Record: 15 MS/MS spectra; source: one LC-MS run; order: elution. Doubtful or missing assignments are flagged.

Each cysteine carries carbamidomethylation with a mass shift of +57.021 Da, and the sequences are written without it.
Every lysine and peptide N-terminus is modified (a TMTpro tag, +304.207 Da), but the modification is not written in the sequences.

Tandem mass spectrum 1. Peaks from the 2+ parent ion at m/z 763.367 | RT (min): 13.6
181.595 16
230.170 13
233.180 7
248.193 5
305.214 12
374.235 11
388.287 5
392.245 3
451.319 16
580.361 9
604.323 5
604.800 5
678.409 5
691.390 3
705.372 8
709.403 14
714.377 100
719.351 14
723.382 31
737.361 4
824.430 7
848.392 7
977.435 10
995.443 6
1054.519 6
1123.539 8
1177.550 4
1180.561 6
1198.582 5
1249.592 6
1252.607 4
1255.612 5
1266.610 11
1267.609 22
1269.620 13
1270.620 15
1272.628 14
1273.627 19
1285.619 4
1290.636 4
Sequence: S(+79.97)TEDEEK, 95%
Theoretical neutral mass: 1524.7206 Da | Neutral mass: 1524.719 Da
Matched peaks: 451.32 y1+, 580.36 y2+, 709.40 y3+, 824.43 y4+, 1054.52 y6+, 691.39 y3-H2O+, 604.32 b3-H3PO4+, 719.35 b4-H3PO4+, 848.39 b5-H3PO4+, 977.44 b6-H3PO4+, 714.38 precursor-H3PO4++, 305.21 intact tag

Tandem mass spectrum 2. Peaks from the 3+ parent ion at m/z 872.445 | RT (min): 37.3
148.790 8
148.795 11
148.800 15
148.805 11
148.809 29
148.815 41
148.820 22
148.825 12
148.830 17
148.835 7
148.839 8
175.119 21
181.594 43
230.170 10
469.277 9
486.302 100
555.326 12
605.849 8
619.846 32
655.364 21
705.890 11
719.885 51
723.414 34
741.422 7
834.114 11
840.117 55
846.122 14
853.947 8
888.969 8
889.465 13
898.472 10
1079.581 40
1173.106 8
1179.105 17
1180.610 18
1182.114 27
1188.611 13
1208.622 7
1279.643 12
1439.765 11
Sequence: KENEEAEPS(+79.97)TAPGTPTLR, 45% or KENEEAEPST(+79.97)APGTPTLR, 30% or KENEEAEPSTAPGT(+79.97)PTLR, 20%
The doubt is over which residue is modified.
Neutral mass: 2614.313 Da
Matched peaks, assuming the first: 175.12 y1+, 486.30 y4+, 741.42 y7+, 555.33 b4++, 619.85 b5++, 655.36 b6++, 719.89 b7++, 469.28 y4-NH3+, 723.41 y7-H2O+, 1079.58 y11-H3PO4+, 1208.62 y12-H3PO4+, 888.97 b11-H3PO4++, 889.47 b11-H3PO4++ iso1

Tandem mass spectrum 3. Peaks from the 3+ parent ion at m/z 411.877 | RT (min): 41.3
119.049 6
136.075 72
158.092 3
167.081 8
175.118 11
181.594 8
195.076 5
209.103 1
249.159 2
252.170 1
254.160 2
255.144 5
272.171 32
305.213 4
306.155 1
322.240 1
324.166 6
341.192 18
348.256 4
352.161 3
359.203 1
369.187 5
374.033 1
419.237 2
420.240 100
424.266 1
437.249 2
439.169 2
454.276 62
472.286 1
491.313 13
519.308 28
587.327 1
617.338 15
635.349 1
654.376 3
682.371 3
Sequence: DVYLS(+79.97)PR, 99%
Theoretical neutral mass: 1232.6127 Da | Neutral mass: 1232.609 Da
Matched peaks: 175.12 y1+, 272.17 y2+, 439.17 y3+, 420.24 b1+, 519.31 b2+, 682.37 b3+, 158.09 y1-NH3+, 254.16 y2-H2O+, 255.14 y2-NH3+, 341.19 y3-H3PO4+, 454.28 y4-H3PO4+, 617.34 y5-H3PO4+, 491.31 a2+, 654.38 a3+, 136.08 immonium Y, 305.21 intact tag

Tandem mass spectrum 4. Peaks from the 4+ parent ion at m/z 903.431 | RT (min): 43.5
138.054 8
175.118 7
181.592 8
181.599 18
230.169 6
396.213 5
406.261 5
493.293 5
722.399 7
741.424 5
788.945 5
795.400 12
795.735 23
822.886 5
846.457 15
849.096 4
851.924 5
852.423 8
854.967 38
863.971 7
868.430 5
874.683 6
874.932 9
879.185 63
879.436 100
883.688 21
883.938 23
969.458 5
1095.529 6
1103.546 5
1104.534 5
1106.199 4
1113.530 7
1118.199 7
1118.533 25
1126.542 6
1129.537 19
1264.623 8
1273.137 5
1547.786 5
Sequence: TSTQCSPLESTGTRPPRPGS(+79.97)PQACPNSSLR, 55%
Neutral mass: 3609.695 Da
Matched peaks: 175.12 y1+, 1129.54 y10+, 406.26 b1+, 493.29 b2+, 722.40 b4+, 969.46 b6+, 851.92 y16-H3PO4++, 852.42 y16-H3PO4++ iso1

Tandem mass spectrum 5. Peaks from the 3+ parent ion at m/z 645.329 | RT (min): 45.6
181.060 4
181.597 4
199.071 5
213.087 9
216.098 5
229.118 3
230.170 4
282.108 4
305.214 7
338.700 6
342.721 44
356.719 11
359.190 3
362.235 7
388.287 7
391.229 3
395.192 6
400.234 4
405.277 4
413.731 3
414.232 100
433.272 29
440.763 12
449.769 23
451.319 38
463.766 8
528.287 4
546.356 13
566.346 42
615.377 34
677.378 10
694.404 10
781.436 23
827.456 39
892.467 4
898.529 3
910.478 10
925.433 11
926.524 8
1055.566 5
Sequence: GAIS(+79.97)PDVESQDK, 99%
Theoretical neutral mass: 1932.9691 Da | Neutral mass: 1932.965 Da
Matched peaks: 451.32 y1+, 566.35 y2+, 694.40 y3+, 781.44 y4+, 910.48 y5+, 362.24 b1+, 433.27 b2+, 546.36 b3+, 925.43 b6+, 677.38 y3-NH3+, 338.70 y3-H2O++, 892.47 y5-H2O+, 615.38 b4-H3PO4+, 827.46 b6-H3PO4+, 926.52 b7-H3PO4+, 1055.57 b8-H3PO4+, 405.28 a2+, 213.09 internal PD, 216.10 internal SQ, 229.12 internal VE, 305.21 intact tag

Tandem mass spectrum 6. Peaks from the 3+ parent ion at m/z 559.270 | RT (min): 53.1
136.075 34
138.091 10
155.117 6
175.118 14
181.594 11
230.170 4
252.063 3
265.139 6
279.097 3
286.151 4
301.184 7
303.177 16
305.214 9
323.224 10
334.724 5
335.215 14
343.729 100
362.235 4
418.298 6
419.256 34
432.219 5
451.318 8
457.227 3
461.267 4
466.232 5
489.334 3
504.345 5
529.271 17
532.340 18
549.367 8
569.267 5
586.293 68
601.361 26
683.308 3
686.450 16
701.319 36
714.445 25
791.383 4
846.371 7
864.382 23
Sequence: NLS(+79.97)IYDGPEQR, 99%
Theoretical neutral mass: 1674.7939 Da | Neutral mass: 1674.788 Da
Matched peaks: 175.12 y1+, 303.18 y2+, 432.22 y3+, 529.27 y4+, 265.14 y4++, 586.29 y5+, 701.32 y6+, 864.38 y7+, 419.26 b1+, 532.34 b2+, 286.15 y2-NH3+, 569.27 y5-NH3+, 683.31 y6-H2O+, 846.37 y7-H2O+, 601.36 b3-H3PO4+, 714.45 b4-H3PO4+, 504.35 a2+, 279.10 internal YD, 136.08 immonium Y, 305.21 intact tag

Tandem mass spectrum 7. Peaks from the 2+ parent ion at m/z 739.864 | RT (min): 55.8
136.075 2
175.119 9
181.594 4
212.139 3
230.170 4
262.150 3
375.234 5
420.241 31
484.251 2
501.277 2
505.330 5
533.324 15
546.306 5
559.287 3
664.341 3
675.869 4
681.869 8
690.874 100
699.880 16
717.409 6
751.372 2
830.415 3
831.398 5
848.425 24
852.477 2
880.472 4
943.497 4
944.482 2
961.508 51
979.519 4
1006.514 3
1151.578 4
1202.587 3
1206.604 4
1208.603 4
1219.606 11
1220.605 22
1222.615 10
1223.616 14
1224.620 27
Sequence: DIPSYGS(+79.97)LSR, 99%
Theoretical neutral mass: 1477.7139 Da | Neutral mass: 1477.713 Da
Matched peaks: 175.12 y1+, 262.15 y2+, 375.23 y3+, 420.24 b1+, 533.32 b2+, 717.41 b4+, 880.47 b5+, 501.28 y5-H3PO4+, 664.34 y6-H3PO4+, 751.37 y7-H3PO4+, 848.43 y8-H3PO4+, 961.51 y9-H3PO4+, 1006.51 b7-H3PO4+, 505.33 a2+, 852.48 a5+, 690.87 precursor-H3PO4++, 136.08 immonium Y

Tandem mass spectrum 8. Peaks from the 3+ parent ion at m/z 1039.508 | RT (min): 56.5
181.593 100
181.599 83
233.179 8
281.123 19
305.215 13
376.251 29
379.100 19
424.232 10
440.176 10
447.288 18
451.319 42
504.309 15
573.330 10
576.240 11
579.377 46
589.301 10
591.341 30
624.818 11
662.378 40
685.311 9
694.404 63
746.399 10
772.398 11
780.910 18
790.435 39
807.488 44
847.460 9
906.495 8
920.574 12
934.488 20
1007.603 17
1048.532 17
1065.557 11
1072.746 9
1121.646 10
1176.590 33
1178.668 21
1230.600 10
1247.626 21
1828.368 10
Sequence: AAGSAQGSNQAPNS(+79.97)PSEGNSLLDQK, 95%
Theoretical neutral mass: 3115.5068 Da | Neutral mass: 3115.502 Da
Matched peaks: 451.32 y1+, 579.38 y2+, 694.40 y3+, 807.49 y4+, 920.57 y5+, 1007.60 y6+, 1121.65 y7+, 1178.67 y8+, 746.40 y11++, 376.25 b1+, 447.29 b2+, 504.31 b3+, 591.34 b4+, 662.38 b5+, 790.44 b6+, 847.46 b7+, 934.49 b8+, 1048.53 b9+, 1176.59 b10+, 1247.63 b11+, 780.91 y12-H3PO4++, 573.33 b4-H2O+, 1230.60 b11-NH3+, 906.50 a8+, 379.10 internal PNS(+79.97), 305.22 intact tag

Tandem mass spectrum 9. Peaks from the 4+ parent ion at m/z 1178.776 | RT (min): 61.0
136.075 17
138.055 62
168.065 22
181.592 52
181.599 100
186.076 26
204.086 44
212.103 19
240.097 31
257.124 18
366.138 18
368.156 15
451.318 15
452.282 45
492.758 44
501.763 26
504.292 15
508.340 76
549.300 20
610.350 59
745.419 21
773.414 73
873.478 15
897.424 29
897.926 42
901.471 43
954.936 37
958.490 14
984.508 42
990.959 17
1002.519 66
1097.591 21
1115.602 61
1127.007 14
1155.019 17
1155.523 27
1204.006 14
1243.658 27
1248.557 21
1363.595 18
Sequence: FTGYQTIQQQSSSETEGEGGNTADAS(+79.97)SEEEGDRVEDGK, 45% or FTGYQTIQQQSSSETEGEGGNTADASS(+79.97)EEEGDRVEDGK, 45%
The doubt is over which residue is modified.
Neutral mass: 4711.075 Da
Matched peaks, assuming the first: 451.32 y1+, 508.34 y2+, 504.29 y6++, 1204.01 y20++, 452.28 b1+, 610.35 b3+, 773.41 b4+, 901.47 b5+, 1002.52 b6+, 1115.60 b7+, 1243.66 b8+, 897.42 y14-H3PO4++, 954.94 y15-H3PO4++, 1155.02 y20-H3PO4++, 984.51 b6-H2O+, 1097.59 b7-H2O+, 745.42 a4+, 873.48 a5+, 257.12 internal QQ, 136.08 immonium Y, 897.93 y14-H3PO4++ iso1, 1155.52 y20-H3PO4++ iso1

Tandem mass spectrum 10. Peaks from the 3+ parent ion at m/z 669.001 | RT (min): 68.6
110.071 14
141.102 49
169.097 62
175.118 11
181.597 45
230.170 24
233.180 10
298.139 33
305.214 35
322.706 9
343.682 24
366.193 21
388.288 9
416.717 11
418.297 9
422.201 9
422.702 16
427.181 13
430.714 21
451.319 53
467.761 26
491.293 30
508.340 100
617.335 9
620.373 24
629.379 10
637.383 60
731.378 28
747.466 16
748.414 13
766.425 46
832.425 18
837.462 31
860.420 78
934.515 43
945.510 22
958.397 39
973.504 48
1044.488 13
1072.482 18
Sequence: WGS(+79.97)NELPAEEGK, 99%
Theoretical neutral mass: 2003.9851 Da | Neutral mass: 2003.981 Da
Matched peaks: 451.32 y1+, 508.34 y2+, 637.38 y3+, 766.43 y4+, 837.46 y5+, 934.52 y6+, 467.76 y6++, 491.29 b1+, 958.40 b5+, 748.41 y4-H2O+, 617.34 b3-H3PO4+, 731.38 b4-H3PO4+, 860.42 b5-H3PO4+, 973.50 b6-H3PO4+, 141.10 internal PA-CO, 169.10 internal PA, 298.14 internal PAE, 427.18 internal PAEE, 305.21 intact tag

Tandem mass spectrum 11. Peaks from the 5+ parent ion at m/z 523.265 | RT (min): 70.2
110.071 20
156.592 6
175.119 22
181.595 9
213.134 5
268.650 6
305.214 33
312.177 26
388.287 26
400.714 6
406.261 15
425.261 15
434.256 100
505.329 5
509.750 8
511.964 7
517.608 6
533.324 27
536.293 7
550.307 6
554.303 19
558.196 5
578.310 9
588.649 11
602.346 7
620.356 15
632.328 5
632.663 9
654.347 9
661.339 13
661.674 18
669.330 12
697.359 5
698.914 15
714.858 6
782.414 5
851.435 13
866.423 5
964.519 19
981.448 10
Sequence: EVSMDDHKLS(+79.97)LDELHR, 99%
Theoretical neutral mass: 2611.2962 Da | Neutral mass: 2611.289 Da
Matched peaks: 175.12 y1+, 312.18 y2+, 156.59 y2++, 425.26 y3+, 213.13 y3++, 554.30 y4+, 669.33 y5+, 782.41 y6+, 434.26 b1+, 533.32 b2+, 620.36 b3+, 866.42 b5+, 981.45 b6+, 517.61 b8+++, 536.29 y4-H2O+, 268.65 y4-H2O++, 851.44 y7-H3PO4+, 964.52 y8-H3PO4+, 698.91 y9-H3PO4++, 602.35 b3-H2O+, 406.26 a1+, 505.33 a2+, 110.07 immonium H, 305.21 intact tag

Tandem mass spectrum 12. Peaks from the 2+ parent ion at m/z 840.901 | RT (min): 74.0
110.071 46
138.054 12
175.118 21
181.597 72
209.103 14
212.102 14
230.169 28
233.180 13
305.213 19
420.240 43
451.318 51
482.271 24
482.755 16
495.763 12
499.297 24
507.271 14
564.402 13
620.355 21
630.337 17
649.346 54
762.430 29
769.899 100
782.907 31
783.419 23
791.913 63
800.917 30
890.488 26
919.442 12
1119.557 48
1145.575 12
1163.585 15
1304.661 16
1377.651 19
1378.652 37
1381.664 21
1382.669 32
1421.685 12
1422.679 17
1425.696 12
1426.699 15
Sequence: DSLYTS(+79.97)MPNLR, 75% or DSLYT(+79.97)SMPNLR, 25%
The doubt is over which residue is modified.
Neutral mass: 1679.787 Da
Matched peaks, assuming the first: 175.12 y1+, 499.30 y4+, 630.34 y5+, 420.24 b1+, 507.27 b2+, 620.36 b3+, 783.42 b4+, 482.27 y4-NH3+, 1163.59 y10-H3PO4+, 791.91 precursor-H3PO4++, 305.21 intact tag

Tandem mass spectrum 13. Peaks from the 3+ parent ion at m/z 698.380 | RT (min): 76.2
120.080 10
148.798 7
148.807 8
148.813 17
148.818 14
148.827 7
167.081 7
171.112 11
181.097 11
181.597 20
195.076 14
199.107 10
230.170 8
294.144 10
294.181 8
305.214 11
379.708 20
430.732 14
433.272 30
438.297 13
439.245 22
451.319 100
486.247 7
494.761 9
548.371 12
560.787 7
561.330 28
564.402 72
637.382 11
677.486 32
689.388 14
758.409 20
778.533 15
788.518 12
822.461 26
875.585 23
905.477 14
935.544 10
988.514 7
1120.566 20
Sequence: QQQS(+79.97)FTNPTLIK, 98%
Theoretical neutral mass: 2092.1215 Da | Neutral mass: 2092.118 Da
Matched peaks: 451.32 y1+, 564.40 y2+, 677.49 y3+, 778.53 y4+, 875.59 y5+, 438.30 y5++, 433.27 b1+, 561.33 b2+, 689.39 b3+, 758.41 b4-H3PO4+, 905.48 b5-H3PO4+, 1120.57 b7-H3PO4+, 171.11 internal PT-CO, 181.10 internal PT-H2O, 199.11 internal PT, 120.08 immonium F, 305.21 intact tag

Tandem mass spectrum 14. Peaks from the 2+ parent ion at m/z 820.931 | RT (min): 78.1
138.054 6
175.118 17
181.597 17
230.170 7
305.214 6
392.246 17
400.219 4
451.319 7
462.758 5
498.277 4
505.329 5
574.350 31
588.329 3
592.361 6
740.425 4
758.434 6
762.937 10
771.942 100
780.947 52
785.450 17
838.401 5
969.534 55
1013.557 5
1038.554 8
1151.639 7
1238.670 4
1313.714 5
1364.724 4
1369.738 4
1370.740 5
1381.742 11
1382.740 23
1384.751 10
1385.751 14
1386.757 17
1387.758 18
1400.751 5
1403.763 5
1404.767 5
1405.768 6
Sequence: SIS(+79.97)PSPSAILER, 95% or SISPS(+79.97)PSAILER, 5%
The doubt is over which residue is modified.
Theoretical neutral mass: 1639.8507 Da | Neutral mass: 1639.847 Da
Matched peaks, assuming the first: 175.12 y1+, 785.45 y7+, 969.53 y9+, 392.25 b1+, 505.33 b2+, 400.22 y3-NH3+, 1038.55 y10-H3PO4+, 1151.64 y11-H3PO4+, 574.35 b3-H3PO4+, 758.43 b5-H3PO4+, 838.40 b5-H2O+, 1013.56 b8-H3PO4+, 771.94 precursor-H3PO4++, 305.21 intact tag

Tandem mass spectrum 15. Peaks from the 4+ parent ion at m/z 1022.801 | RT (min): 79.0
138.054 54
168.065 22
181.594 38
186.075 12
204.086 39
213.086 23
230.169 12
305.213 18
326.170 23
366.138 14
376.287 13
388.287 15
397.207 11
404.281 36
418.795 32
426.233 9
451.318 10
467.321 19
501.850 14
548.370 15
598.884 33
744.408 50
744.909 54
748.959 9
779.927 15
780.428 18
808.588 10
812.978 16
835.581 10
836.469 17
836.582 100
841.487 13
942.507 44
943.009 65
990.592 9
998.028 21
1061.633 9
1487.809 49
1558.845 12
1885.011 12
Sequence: VKPPPS(+79.97)PTTEGPSLQPDLAPEEAAGTQRPK, 90%
Theoretical neutral mass: 4087.1813 Da | Neutral mass: 4087.175 Da
Matched peaks: 451.32 y1+, 548.37 y2+, 990.59 y6+, 1061.63 y7+, 1487.81 y11+, 744.41 y11++, 1558.85 y12+, 779.93 y12++, 836.47 y13++, 942.51 y15++, 404.28 b1+, 836.58 b2+, 418.80 b2++, 467.32 b3++, 998.03 y16-NH3++, 598.88 b6-H3PO4++, 812.98 b10-H3PO4++, 841.49 b11-H3PO4++, 376.29 a1+, 808.59 a2+, 213.09 internal PD, 326.17 internal PDL, 397.21 internal PDLA, 426.23 internal PSLQ, 305.21 intact tag, 744.91 y11++ iso1, 780.43 y12++ iso1, 943.01 y15++ iso1

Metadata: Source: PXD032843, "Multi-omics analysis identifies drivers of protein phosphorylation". The sample analysed here came from Mus musculus. Experimental condition: strain: Collaborative Cross strains (mixed in multiplex); material: heart; treatment: fasted 6 hours; extract: Fe-NTA phosphopeptide enrichment; multiplexed samples: male and female mice of 58 Collaborative Cross strains plus pooled reference. Peptides were produced with trypsin as the protease. The method of fragmentation was HCD.